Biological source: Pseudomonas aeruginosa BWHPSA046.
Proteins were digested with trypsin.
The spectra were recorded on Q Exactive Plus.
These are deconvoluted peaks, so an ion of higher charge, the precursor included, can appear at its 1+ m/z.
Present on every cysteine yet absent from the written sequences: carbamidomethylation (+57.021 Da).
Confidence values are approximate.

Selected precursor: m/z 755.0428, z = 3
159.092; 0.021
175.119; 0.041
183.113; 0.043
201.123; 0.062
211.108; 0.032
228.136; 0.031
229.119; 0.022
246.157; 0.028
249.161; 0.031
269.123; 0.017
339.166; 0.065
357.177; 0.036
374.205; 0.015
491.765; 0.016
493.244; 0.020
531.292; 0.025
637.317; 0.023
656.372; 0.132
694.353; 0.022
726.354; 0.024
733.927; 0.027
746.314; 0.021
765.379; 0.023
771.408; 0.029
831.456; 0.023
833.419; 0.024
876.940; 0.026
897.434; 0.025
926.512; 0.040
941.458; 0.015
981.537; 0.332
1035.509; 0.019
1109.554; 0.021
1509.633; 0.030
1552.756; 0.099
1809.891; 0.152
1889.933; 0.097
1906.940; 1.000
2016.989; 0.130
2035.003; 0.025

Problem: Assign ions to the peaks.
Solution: 175.119 is y1; 246.157 is y2; 831.456 is y7; 1109.554 is y9; 726.354 is y12^2; 1552.756 is y13; 833.419 is y14^2; 876.940 is y15^2; 1809.891 is y16; 1906.940 is y17; 2035.003 is y18; 229.119 is b2; 357.177 is b3; 1889.933 is y17-17; 2016.989 is y18-18; 211.108 is b2-18; 339.166 is b3-18; 493.244 is b5-18; 201.123 is a2; 228.136 is internal VQ

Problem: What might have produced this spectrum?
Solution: EVQPGSLTLNDYDFQRPGAR
Confidence: 99%